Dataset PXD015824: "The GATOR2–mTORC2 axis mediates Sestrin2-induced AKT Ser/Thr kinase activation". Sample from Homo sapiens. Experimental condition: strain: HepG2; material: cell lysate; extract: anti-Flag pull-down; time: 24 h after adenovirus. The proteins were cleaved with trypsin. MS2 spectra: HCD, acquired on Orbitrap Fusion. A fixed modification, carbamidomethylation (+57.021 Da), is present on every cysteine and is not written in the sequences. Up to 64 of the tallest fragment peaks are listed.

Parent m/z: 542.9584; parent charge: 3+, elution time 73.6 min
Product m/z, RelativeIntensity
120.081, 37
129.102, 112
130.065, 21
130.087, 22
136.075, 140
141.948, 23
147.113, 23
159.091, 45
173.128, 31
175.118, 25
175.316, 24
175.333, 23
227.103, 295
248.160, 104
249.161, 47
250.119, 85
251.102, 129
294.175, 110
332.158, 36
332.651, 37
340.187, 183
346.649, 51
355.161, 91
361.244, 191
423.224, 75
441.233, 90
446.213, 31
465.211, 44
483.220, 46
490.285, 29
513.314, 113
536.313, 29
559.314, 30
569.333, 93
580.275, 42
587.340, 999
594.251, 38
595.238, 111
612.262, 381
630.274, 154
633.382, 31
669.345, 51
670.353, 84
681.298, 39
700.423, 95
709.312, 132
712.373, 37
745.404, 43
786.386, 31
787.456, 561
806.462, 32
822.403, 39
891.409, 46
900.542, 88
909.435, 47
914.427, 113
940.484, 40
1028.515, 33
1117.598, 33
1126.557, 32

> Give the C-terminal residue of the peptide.
Lysine [K].

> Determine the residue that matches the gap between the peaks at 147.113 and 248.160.
Difference 101.047, in line with threonine (T) (residue mass 101.048).

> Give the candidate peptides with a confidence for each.
* EEKNEPLSLPELTK	0.99

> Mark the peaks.
129.10  y1-H2O
130.09  y1-NH3
147.11  y1
227.10  int EP
248.16  y2
294.18  y5++
340.19  int EPL
355.16  b6-H2O++
361.24  y3
441.23  int PELT
483.22  b4-H2O
490.29  y4
569.33  y5-H2O
587.34  y5
612.26  b5-H2O
630.27  b5
700.42  y6
709.31  b6-H2O
787.46  y7
822.40  b7-H2O
900.54  y8
909.44  b8-H2O

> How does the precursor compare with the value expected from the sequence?
Using the theoretical m/z of 542.9577, one obtains an error of +1.3 ppm.

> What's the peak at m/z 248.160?
The ion y2 accounts for m/z 248.160: the last 2 residues (TK), charge 1+.

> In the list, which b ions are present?
b5.